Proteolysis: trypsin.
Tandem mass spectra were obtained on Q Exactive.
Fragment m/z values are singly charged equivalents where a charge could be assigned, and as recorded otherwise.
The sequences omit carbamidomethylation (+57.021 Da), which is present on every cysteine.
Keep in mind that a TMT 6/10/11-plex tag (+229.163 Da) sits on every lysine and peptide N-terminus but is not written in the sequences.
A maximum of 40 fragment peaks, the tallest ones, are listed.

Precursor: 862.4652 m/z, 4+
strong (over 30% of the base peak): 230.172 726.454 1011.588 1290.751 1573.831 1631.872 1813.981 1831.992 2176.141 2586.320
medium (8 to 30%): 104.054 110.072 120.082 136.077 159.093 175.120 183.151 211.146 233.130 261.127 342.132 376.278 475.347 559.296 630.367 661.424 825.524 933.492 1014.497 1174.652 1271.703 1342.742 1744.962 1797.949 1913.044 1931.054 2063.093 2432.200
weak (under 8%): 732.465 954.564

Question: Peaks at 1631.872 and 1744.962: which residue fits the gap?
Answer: The spacing of 113.090 matches leucine or isoleucine (L/I), whose residue mass is 113.084.

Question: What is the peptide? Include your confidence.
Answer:
1. DVDLFNKPEDISVMNPYGQ[+0.9840]VPILVER | very high, 99%

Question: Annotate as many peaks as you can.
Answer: 104.05: imm M, 120.08: imm F, 136.08: imm Y, 175.12: y1, 183.15: internal-PI-CO, 211.15: internal-PI, 230.17: tag ion, 233.13: internal-PY-CO, 261.13: internal-PY, 342.13: internal-PED, 559.30: b3, 726.45: y6, 732.47: internal-LFNK, 825.52: y7, 933.49: b6, 954.56: y8, 1011.59: y9, 1174.65: y10, 1271.70: y11, 1290.75: b7, 1631.87: b10, 1744.96: b11, 1797.95: y16-H2O, 1813.98: b12-H2O, 1831.99: b12, 1913.04: b13-H2O, 1931.05: b13, 2176.14: b15

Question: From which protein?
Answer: Glutathione S-transferase (sspA, Q0K6A8), residues 31 to 56.